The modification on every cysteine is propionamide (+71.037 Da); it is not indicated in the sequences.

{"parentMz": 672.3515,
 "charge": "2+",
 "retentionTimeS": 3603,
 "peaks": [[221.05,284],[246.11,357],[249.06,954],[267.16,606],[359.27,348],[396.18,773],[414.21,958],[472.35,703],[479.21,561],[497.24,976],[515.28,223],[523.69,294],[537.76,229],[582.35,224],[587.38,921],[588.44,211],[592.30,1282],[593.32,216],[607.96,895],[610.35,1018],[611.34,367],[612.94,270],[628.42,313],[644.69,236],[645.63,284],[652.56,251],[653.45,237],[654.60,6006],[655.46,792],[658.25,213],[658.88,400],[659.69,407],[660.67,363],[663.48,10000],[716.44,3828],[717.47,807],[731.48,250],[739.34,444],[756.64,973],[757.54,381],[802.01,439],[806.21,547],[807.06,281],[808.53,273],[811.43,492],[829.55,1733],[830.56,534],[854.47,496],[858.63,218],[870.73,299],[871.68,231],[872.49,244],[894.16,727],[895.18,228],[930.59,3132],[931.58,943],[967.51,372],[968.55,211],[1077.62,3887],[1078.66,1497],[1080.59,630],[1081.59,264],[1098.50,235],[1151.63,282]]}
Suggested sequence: EHFTIEDLIAR
How sure: 0.99
Molecular formula: C60H94N16O19; Calculated mass: 1342.6881 Da; Mass error: +0.2 ppm; Intensity explained: 70%; Bond coverage: 9 of 10; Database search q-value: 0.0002; Observed mass: 1342.688 Da; Residues the ladder does not order: A10-R11
Explained peaks: 246.11 is y_2, 359.27 is y_3, 472.35 is y_4, 587.38 is y_5, 716.44 is y_6, 829.55 is y_7, 930.59 is y_8, 1077.62 is y_9, 607.96 is y_10²⁺, 267.16 is b_2, 414.21 is b_3, 515.28 is b_4, 628.42 is b_5, 872.49 is b_7, 1098.50 is b_9, 811.43 is y_7-H2O, 249.06 is b_2-H2O, 396.18 is b_3-H2O, 497.24 is b_4-H2O, 610.35 is b_5-H2O, 739.34 is b_6-H2O, 854.47 is b_7-H2O, 967.51 is b_8-H2O, 1080.59 is b_9-H2O, 1151.63 is b_10-H2O, 663.48 is precursor-H2O²⁺, 588.44 is y_5 isotope, 611.34 is b_5-H2O isotope, 717.47 is y_6 isotope, 830.56 is y_7 isotope, 931.58 is y_8 isotope, 968.55 is b_8-H2O isotope, 1078.66 is y_9 isotope, 1081.59 is b_9-H2O isotope

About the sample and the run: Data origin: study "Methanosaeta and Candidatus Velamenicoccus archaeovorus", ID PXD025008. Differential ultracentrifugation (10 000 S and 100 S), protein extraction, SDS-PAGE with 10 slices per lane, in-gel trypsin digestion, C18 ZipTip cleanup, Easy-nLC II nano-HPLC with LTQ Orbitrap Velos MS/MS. Sample conditions: run type: fraction series; organism: Methanosaeta and Candidatus Velamenicoccus archaeovorus (enrichment culture); material: cells; medium: methanogenic medium with limonene as carbon source; extract: 10 000 S pellet (10kS cells); fraction: gel slice 04. The proteins were cleaved with trypsin. Mass spectrometer LTQ Orbitrap Velos, fragmentation CID. Fragments were measured at unit resolution, so match them within 0.5 m/z.